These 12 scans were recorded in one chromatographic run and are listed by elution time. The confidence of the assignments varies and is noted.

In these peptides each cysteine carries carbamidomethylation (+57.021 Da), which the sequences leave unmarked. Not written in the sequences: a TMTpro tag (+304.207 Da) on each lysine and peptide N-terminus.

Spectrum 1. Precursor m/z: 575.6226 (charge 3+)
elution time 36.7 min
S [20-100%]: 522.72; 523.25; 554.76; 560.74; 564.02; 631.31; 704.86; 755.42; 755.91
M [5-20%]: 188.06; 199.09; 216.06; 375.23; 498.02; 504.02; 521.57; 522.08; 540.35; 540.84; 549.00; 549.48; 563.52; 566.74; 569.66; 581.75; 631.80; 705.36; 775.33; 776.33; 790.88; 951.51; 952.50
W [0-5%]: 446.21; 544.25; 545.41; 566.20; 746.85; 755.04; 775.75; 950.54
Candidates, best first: unknown

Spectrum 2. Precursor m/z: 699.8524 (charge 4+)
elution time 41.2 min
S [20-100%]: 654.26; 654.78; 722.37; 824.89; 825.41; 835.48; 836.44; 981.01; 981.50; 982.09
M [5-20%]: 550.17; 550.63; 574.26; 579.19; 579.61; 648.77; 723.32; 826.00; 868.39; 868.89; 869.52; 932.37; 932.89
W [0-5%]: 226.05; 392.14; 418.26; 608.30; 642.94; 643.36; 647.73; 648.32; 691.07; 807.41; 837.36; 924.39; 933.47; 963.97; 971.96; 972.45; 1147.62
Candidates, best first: no reliable match

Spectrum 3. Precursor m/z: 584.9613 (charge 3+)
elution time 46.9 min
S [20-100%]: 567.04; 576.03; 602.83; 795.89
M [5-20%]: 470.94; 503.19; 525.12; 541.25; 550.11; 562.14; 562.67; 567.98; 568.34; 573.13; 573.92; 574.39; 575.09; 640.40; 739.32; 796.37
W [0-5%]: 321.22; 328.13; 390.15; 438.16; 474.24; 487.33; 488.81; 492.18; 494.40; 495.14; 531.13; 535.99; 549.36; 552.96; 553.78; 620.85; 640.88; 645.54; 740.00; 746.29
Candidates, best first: none found

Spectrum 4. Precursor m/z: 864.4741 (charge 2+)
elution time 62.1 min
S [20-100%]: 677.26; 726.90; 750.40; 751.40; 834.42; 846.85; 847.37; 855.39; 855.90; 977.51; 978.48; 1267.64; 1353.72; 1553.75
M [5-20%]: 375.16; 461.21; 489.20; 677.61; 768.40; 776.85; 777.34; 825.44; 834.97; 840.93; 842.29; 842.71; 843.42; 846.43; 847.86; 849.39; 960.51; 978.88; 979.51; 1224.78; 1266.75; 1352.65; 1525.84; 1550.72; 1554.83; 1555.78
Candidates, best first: none found

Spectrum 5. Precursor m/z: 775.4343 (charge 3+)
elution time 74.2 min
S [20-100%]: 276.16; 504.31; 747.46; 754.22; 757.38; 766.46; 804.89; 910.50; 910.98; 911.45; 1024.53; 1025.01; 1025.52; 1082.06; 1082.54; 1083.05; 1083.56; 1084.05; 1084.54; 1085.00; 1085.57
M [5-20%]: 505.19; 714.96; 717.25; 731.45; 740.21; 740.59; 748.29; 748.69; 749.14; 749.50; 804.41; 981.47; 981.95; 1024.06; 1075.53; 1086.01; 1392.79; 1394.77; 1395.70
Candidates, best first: none found

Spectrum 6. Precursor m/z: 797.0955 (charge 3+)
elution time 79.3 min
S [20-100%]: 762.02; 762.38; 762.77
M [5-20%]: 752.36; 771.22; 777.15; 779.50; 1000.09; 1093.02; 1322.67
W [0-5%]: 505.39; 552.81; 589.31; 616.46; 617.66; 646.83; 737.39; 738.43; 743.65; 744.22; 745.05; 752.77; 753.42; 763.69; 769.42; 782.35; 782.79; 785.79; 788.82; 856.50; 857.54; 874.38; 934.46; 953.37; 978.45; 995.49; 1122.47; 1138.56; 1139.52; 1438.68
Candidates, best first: unidentified

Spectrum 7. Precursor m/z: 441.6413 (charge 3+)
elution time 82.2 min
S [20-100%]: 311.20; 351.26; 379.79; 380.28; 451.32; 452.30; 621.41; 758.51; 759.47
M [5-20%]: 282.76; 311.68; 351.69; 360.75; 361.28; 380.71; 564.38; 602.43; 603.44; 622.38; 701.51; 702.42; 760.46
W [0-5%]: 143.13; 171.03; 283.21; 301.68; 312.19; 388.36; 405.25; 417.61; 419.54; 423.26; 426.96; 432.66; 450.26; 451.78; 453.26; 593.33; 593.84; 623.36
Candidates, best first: unknown

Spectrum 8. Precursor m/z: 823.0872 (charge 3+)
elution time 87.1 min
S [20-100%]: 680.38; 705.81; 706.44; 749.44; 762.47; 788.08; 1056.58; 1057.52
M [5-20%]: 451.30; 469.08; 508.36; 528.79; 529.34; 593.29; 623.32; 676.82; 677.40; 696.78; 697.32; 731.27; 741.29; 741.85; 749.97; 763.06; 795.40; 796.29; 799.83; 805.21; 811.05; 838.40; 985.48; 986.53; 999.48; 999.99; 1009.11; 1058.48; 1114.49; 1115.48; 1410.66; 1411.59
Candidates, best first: no confident match

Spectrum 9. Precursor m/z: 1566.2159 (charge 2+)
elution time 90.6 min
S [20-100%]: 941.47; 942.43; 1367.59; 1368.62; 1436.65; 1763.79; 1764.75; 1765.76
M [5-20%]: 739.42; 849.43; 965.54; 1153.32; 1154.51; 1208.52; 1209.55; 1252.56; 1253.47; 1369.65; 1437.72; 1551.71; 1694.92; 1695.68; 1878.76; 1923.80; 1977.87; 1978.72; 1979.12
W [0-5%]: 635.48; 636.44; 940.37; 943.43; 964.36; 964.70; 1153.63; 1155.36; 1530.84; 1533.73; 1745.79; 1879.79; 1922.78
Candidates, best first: not identified

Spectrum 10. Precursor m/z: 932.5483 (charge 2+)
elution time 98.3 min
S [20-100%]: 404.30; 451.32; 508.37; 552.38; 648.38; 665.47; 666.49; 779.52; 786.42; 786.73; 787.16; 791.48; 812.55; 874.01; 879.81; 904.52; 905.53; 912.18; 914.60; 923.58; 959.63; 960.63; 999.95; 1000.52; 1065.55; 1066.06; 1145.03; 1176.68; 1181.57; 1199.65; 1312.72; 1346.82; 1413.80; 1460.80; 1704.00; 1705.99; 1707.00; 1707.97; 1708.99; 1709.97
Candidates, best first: no confident match

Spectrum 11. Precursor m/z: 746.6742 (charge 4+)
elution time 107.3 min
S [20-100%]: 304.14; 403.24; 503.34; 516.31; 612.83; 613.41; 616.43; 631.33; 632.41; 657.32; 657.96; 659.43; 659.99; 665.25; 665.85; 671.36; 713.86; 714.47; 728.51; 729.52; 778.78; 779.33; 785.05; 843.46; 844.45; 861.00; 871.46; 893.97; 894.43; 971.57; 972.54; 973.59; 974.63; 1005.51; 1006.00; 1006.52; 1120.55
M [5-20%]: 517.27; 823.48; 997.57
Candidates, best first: unidentified

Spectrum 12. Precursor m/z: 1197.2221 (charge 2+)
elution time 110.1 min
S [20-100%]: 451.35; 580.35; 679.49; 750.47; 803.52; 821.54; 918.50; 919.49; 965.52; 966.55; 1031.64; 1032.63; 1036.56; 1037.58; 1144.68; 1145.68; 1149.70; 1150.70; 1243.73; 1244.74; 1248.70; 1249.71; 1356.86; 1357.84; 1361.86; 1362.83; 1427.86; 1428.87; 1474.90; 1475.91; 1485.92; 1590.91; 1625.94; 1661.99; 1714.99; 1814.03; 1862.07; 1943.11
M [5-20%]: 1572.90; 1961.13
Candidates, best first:
* QVSLADLIVLAGSAAVEK at M+1, probability 0.90
Share of listed intensity explained: 58%
Order taken from the database: Q1-A5, G12-S13
Interpreted peaks: y(1) at 451.35, y(2) at 580.35, y(3) at 679.49, y(4) at 750.47, b(5) at 803.52, y(5) at 821.54, b(6) at 918.50, b(6) isotope at 919.49, y(7) at 965.52, y(7) isotope at 966.55, b(7) at 1031.64, y(8) at 1036.56, b(8) at 1144.68, y(9) at 1149.70, y(9) isotope at 1150.70, b(9) at 1243.73, y(10) at 1248.70, b(10) at 1356.86, y(11) at 1361.86, b(11) at 1427.86, y(12) at 1474.90, y(13)-NH3 at 1572.90, b(14)-NH3 at 1625.94, y(17)-NH3 at 1943.11

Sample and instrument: Species: Streptomyces formicae. Experimental condition: material: whole-cell biomass; medium: SFM agar; time: 5 days growth. enzyme=trypsin. For these measurements the instrument was Orbitrap Eclipse and fragmentation was done by CID. The fragment scans are low resolution (about ±0.5 m/z).